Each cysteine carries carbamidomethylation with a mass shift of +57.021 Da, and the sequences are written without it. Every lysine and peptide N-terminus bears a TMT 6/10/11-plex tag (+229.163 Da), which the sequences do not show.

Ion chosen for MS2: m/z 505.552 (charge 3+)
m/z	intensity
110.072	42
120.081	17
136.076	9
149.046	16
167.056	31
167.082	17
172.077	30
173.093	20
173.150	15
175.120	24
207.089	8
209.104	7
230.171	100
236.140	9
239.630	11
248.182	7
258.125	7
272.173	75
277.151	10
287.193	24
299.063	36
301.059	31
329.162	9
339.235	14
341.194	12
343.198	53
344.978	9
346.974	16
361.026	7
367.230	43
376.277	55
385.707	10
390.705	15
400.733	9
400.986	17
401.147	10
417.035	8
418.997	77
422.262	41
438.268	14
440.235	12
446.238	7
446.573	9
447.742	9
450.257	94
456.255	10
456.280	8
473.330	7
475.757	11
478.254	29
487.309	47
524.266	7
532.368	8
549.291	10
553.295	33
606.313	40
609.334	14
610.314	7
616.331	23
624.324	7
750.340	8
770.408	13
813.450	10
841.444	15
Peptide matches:
1. GYPS(+79.97)PGAHS(+79.97)PR	very strong
Monoisotopic mass: 1513.6319 Da; Explained intensity: 40%; Cleavages seen: 4 of 10; Source protein: Tensin-2 (Tns2, Q8CGB6); Protein positions: 817-827
Annotated peaks: 110.07 is immonium H | 136.08 is immonium Y | 175.12 is y(1) | 230.17 is intact tag | 239.63 is y(4)-H3PO4^2 | 272.17 is y(2) | 287.19 is b(1) | 341.19 is y(3)-H3PO4 | 422.26 is a(2) | 450.26 is b(2) | 478.25 is y(4)-H3PO4 | 549.29 is y(5)-H3PO4 | 606.31 is y(6)-H3PO4 | 616.33 is b(4)-H3PO4 | 770.41 is b(6)-H3PO4 | 841.44 is b(7)-H3PO4

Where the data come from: This sample is of Mus musculus origin.